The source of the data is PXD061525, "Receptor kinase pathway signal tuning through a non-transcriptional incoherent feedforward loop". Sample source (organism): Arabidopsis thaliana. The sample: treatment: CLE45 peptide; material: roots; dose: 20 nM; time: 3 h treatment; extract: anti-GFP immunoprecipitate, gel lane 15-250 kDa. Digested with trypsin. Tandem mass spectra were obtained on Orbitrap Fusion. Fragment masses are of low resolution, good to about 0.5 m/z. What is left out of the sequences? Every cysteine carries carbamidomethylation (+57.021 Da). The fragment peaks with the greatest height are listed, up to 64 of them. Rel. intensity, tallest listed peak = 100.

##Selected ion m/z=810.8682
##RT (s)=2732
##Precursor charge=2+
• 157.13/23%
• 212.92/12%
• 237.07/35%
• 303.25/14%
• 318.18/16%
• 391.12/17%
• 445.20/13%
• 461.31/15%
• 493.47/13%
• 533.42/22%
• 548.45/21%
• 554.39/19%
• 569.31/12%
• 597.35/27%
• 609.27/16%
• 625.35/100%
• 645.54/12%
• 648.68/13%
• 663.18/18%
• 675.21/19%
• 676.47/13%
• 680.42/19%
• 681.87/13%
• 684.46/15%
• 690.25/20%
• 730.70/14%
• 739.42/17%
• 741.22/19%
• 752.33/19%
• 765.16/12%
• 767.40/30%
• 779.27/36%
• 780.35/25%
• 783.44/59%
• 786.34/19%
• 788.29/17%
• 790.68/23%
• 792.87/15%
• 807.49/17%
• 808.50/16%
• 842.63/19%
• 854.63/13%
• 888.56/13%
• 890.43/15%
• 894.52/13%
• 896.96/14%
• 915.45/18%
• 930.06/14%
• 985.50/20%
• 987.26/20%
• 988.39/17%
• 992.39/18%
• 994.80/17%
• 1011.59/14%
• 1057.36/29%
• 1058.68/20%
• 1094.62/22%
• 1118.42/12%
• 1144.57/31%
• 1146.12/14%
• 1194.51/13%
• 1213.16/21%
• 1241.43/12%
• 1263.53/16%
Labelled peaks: y4 at 533.42; y5 +F at 680.42; y6 +V at 779.27; y7 +D at 894.52; y8 +Y at 1057.36; y9 +S at 1144.57; y13(2+) at 767.40; b2-H2O or y1-H2O at 157.13
Possible identities:
  SSSSQSYDVFPNFR: strong, 90%
Chemical formula: C71H101N19O25
Calculated monoisotopic mass: 1619.7216 Da
Precursor mass error: +0.2 ppm
Intensity explained: 16%
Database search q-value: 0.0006
Order taken from the database: S2-Q5, P11-R14